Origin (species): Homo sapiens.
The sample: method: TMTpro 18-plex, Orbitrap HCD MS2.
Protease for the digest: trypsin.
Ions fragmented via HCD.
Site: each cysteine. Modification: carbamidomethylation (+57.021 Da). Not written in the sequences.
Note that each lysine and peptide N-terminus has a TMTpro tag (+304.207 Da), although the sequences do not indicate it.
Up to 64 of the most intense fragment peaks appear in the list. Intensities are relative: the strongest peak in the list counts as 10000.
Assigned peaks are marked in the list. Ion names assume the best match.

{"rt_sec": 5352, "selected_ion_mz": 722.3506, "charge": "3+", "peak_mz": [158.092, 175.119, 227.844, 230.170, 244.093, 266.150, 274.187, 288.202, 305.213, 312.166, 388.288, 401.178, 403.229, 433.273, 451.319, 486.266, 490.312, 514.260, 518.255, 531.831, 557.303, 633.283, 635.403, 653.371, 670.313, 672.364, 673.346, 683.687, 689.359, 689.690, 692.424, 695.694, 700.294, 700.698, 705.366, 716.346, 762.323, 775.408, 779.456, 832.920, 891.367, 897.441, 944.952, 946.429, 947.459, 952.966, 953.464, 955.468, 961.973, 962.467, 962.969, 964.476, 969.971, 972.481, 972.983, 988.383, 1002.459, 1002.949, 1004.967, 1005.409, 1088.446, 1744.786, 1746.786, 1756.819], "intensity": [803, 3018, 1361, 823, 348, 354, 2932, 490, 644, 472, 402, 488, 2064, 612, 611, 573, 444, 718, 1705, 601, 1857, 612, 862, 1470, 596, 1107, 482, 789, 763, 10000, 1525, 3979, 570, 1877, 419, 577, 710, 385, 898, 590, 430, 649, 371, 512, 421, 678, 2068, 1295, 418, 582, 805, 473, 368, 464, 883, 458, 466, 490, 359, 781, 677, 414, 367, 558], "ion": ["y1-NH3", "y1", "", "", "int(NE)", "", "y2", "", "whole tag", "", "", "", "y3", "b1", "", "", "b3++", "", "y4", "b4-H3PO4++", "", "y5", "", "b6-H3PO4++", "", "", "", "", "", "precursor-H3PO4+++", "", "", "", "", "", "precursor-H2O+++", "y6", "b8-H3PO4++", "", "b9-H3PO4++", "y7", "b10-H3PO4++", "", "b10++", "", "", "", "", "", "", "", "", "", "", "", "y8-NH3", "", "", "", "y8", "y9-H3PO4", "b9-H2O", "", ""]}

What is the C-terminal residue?
R = arginine.

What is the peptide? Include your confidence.
QKNT[Phospho]NEEDDEVR
How sure: firm

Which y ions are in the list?
y1, y2, y3, y4, y5, y6, y7 and y8.